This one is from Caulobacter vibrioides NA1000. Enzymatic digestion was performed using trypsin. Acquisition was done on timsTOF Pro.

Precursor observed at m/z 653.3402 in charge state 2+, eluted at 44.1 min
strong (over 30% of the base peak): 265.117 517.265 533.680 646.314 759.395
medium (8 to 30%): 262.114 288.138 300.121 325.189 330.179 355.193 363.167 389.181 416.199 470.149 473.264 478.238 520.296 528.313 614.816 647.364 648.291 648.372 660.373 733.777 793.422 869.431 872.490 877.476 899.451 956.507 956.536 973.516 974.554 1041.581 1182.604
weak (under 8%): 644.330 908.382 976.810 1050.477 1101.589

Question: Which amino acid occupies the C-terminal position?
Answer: R = arginine.

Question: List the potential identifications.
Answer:
1. GFGATLIEDVAGR (0.99)

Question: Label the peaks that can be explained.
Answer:
517.265 y5
646.314 y6
759.395 y7
872.490 y8
973.516 y9
1101.589 y11
262.114 b3
660.373 b7
956.507 y9-17
416.199 b5-18
644.330 precursor-18^2

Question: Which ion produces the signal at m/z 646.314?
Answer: The peak at m/z 646.314 belongs to y6, i.e. the last 6 residues (EDVAGR), charge 1+.

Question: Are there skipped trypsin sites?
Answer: Count: 0.